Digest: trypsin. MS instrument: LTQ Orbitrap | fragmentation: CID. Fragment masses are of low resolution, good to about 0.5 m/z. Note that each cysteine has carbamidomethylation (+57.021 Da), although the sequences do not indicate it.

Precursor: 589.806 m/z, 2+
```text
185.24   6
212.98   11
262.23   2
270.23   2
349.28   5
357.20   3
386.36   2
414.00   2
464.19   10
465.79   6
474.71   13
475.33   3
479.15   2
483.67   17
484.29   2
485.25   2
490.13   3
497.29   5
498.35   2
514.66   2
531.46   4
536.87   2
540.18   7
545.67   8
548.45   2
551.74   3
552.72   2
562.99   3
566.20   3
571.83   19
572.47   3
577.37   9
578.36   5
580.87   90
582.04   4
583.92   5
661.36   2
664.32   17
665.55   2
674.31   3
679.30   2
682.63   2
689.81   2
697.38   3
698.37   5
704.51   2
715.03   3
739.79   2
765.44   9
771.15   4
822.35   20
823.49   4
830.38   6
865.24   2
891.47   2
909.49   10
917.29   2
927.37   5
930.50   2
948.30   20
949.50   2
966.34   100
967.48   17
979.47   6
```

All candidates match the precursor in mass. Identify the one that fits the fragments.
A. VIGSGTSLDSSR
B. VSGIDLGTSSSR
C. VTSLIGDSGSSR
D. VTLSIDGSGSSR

Best fit: A

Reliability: very high, 99%
Marked peaks:
y10: 966.34
parent-18^2: 580.87
y10-18: 948.30
y8: 822.35
y6: 664.32
y10^2: 483.67
y10 M+1: 967.48
y10-18^2: 474.71
b2: 212.98
y4: 464.19
y9: 909.49
y5: 577.37
y7: 765.44
a2: 185.24
b9: 830.38
y3: 349.28
b6-18: 497.29
y5 M+1: 578.36
y8 M+1: 823.49
b4: 357.20
b8-18: 697.38
b6-18 M+1: 498.35
y2: 262.23